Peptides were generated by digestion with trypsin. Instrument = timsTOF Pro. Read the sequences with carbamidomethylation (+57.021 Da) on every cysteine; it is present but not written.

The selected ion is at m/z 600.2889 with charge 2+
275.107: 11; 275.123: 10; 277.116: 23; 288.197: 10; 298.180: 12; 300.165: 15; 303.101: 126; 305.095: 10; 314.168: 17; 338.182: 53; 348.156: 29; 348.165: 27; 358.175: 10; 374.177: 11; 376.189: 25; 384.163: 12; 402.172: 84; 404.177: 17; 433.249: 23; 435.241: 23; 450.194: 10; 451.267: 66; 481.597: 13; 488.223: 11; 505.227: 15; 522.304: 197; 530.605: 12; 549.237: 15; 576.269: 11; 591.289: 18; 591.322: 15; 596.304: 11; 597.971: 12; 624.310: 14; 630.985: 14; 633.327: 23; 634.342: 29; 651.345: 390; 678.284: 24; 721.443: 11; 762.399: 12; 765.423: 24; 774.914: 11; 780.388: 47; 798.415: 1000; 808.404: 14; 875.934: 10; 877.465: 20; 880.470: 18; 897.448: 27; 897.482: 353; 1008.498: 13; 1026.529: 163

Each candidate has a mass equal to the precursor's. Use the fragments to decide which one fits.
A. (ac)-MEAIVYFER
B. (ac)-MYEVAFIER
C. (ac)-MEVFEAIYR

Candidate C: (ac)-MEVFEAIYR. Matched b and y ions stand at 3 for A, 1 for B and 11 for C.

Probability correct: 99%
Labelled peaks:
- 275.107: a2
- 277.116: int FE
- 303.101: b2
- 338.182: y2
- 348.156: int FEA
- 358.175: int EVF-H2O
- 374.177: a3
- 376.189: int EVF
- 384.163: b3-H2O
- 402.172: b3
- 451.267: y3
- 505.227: int EVFE
- 522.304: y4
- 549.237: b4
- 591.289: parent-H2O++
- 651.345: y5
- 678.284: b5
- 798.415: y6
- 897.482: y7
- 1026.529: y8